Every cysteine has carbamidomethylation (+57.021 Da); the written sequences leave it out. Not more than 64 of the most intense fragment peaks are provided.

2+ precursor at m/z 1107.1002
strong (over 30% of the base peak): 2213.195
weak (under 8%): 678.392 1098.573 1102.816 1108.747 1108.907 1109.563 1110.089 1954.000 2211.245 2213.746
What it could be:
* LQVHLSSTCPQIFSELLLK - uncertain, 60%
Observed mass: 2212.186 Da
Peaks accounted for: 2213.195 parent | 678.392 b_6 | 1954.000 b_17 | 1098.573 parent-NH3 2+

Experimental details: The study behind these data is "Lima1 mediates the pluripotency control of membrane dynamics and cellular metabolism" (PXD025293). The sample under study is from Mus musculus. Experimental condition: treatment: proximity-dependent biotinylation of Lima1 interactors; extract: anti-biotin antibody enrichment of biotinylated peptides. The digest was prepared with trypsin. Run on timsTOF Pro. These are deconvoluted peaks, so an ion of higher charge, the precursor included, can appear at its 1+ m/z.